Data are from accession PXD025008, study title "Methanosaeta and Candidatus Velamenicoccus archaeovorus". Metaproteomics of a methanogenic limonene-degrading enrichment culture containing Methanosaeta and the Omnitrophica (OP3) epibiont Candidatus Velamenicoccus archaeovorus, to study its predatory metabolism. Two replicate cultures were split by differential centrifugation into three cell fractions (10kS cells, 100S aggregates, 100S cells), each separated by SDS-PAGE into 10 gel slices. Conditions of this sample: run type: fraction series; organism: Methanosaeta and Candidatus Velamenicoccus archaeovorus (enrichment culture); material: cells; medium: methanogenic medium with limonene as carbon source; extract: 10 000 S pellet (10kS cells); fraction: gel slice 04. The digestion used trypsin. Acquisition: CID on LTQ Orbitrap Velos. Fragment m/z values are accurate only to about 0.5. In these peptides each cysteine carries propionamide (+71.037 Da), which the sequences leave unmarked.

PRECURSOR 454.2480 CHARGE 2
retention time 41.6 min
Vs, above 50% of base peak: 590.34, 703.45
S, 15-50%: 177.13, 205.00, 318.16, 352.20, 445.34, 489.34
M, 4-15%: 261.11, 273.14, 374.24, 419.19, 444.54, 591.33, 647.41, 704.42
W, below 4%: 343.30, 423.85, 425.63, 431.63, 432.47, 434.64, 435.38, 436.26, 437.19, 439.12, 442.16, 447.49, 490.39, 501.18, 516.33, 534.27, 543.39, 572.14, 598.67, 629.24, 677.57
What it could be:
  GFITDIGGK (confidence 0.99)
Calculated monoisotopic mass: 906.4811 Da; Error: +0.4 ppm; Bonds covered: 7 of 8; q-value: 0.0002; Measured neutral mass: 906.481 Da; Order not shown by the fragments: G8-K9
Matched peaks:
a2: 177.13
b2: 205.00
y3: 261.11
b3: 318.16
y7^2: 352.20
y4: 374.24
b4: 419.19
y8^2: 425.63
precursor-H2O^2: 445.34
y5: 489.34
y5+i: 490.39
b5: 534.27
y6: 590.34
y6+i: 591.33
b6: 647.41
y7: 703.45
b7: 704.42